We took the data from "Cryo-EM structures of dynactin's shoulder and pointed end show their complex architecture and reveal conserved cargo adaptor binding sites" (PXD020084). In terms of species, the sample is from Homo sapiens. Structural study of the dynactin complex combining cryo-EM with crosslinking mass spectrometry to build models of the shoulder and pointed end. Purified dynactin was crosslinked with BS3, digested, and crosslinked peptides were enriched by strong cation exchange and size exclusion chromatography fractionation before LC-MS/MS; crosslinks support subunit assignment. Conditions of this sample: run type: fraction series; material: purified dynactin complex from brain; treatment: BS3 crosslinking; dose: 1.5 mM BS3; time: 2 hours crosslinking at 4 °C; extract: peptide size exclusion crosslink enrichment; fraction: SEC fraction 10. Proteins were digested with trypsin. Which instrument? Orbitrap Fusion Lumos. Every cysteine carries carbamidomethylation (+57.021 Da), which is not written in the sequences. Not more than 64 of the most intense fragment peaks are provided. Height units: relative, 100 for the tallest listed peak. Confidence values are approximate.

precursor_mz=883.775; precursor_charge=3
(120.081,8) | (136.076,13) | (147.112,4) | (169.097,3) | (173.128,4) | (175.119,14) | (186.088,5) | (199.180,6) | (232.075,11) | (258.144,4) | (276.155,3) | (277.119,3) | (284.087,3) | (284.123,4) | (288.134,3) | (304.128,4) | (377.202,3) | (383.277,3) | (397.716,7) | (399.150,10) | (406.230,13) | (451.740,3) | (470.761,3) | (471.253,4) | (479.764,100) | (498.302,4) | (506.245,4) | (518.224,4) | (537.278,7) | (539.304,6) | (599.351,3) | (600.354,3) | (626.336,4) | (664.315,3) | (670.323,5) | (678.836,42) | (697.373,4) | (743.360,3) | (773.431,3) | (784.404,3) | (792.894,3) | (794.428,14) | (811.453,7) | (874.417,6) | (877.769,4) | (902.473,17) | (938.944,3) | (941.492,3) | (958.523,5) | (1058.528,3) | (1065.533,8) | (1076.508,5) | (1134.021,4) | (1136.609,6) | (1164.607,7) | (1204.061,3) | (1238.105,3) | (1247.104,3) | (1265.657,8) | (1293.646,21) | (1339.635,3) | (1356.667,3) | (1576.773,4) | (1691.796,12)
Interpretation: LIRDFQEYVEPGEDFPASPQRR
ID confidence: 0.99
Intensity explained: 85%
Cleavages seen: 11 of 21
From protein: Cytoplasmic dynein 1 light intermediate chain 1 (DYNC1LI1, Q9Y6G9)
Protein positions: 190-211
Protein's organism: Homo sapiens
Measured neutral mass: 2648.303 Da
Matched peaks: 479.76 = y8^2, 678.84 = y12^2, 1293.65 = b10, 902.47 = b7, 794.43 = y7-NH3, 175.12 = y1, 406.23 = y7^2, 136.08 = Y immonium, 1691.80 = b14, 399.15 = int PGED, 1065.53 = b8, 120.08 = F immonium, 1265.66 = a10, 397.72 = y7-NH3^2, 537.28 = y9^2, 1164.61 = b9, 811.45 = y7, 199.18 = a2, 874.42 = y15^2, 539.30 = y4-NH3, 1136.61 = a9, 670.32 = y12-NH3^2, 958.52 = y8, 1076.51 = y18^2, 284.12 = int EPG, 697.37 = y6-NH3, 1576.77 = b13, 626.34 = y5-NH3, 498.30 = b4, 877.77 = parent-H2O^3, 471.25 = y8-NH3^2, 1134.02 = y19^2, 383.28 = b3, 1339.64 = y12-NH3, 743.36 = y13^2, 941.49 = y8-NH3, 792.89 = y14^2, 1238.11 = b21^2, 1356.67 = y12, 451.74 = b7^2, 470.76 = y8-H2O^2, 938.94 = y16^2, 773.43 = b6, 169.10 = int PA